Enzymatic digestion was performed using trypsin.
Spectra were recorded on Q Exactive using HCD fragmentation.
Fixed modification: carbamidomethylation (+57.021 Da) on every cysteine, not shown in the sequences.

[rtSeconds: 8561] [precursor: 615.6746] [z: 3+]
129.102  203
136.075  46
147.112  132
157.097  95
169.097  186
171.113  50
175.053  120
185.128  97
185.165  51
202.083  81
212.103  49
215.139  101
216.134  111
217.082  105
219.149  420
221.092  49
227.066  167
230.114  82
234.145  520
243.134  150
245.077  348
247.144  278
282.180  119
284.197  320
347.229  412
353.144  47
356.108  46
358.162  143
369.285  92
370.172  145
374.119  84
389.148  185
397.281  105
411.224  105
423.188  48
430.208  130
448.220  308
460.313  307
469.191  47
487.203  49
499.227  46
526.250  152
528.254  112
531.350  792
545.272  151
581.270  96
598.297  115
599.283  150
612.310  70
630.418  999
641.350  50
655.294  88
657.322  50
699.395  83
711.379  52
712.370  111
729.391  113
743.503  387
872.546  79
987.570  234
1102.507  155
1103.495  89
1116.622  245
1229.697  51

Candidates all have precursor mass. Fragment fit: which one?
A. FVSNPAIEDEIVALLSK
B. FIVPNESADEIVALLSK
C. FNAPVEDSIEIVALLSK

The answer is A, FVSNPAIEDEIVALLSK. Matching b and y ions: 17 for A, 10 for B and 10 for C.

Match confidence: 0.99
Fragment assignments:
630.418 → y6
531.350 → y5
234.145 → y2
219.149 → a2
347.229 → y3
743.503 → y7
245.077 → internal-ED
284.197 → internal-IVA
448.220 → b4
460.313 → y4
247.144 → b2
1116.622 → y10
987.570 → y9
129.102 → y1-H2O
169.097 → internal-PA
227.066 → internal-ED-H2O
1102.507 → b10
526.250 → internal-PAIED
545.272 → b5
243.134 → internal-IE
599.283 → b6-NH3
370.172 → internal-SNPA
358.162 → internal-IED
147.112 → y1
430.208 → b4-H2O
282.180 → internal-PAI
598.297 → b6-H2O
729.391 → b7
712.370 → b7-NH3
216.134 → y2-H2O
411.224 → internal-PAIE
397.281 → internal-IVAL
217.082 → internal-ED-CO
215.139 → internal-IE-CO
185.128 → internal-AI
655.294 → internal-PAIEDE
374.119 → internal-EDE
699.395 → y13++
202.083 → internal-SN
872.546 → y8
711.379 → b7-H2O
1229.697 → y11
171.113 → internal-VA
212.103 → internal-NP
487.203 → internal-IEDE
356.108 → internal-EDE-H2O